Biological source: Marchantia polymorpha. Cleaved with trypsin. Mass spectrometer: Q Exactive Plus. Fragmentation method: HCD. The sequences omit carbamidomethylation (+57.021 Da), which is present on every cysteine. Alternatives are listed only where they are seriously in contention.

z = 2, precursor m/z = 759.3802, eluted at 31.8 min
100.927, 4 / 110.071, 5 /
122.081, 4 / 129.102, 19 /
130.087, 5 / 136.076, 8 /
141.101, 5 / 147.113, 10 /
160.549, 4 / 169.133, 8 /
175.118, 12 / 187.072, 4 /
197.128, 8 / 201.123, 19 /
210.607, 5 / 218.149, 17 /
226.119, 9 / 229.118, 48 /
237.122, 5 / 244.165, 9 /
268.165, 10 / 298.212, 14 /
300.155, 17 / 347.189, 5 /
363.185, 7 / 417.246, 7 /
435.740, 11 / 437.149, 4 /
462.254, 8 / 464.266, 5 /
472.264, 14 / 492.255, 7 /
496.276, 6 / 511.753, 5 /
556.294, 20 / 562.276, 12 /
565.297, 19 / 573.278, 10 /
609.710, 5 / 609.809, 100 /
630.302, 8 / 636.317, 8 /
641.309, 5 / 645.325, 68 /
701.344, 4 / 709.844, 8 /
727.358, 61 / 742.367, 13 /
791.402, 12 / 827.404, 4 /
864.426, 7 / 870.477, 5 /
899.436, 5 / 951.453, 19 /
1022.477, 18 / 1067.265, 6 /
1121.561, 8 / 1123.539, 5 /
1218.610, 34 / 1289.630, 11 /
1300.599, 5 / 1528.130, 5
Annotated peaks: 609.809 -> y12(2+), 645.325 -> y13(2+), 727.358 -> y7, 229.118 -> b2, 1218.610 -> y12, 129.102 -> y1-H2O, 951.453 -> y9, 201.123 -> a2, 1022.477 -> y10, 218.149 -> y2, 300.155 -> b3, 791.402 -> b8, 1289.630 -> y13, 147.113 -> y1, 268.165 -> internal APV, 573.278 -> y5, 630.302 -> y6, 169.133 -> internal PV-CO, 709.844 -> y14(2+), 1121.561 -> y11, 636.317 -> y13-H2O(2+), 197.128 -> internal PV, 864.426 -> y8, 492.255 -> internal PVASH, 496.276 -> b5, 511.753 -> y10(2+), 1300.599 -> b13, 347.189 -> y3, 130.087 -> y1-NH3, 110.071 -> Imm-H, 701.344 -> y14-NH3(2+)
Sequence: VEAPVASHPGPEEAK (99%)
Modifications: none; Monoisotopic mass: 1516.7522 Da; Bond coverage: 13 of 14; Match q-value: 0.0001; Order not fixed by the main ion series: P11-E12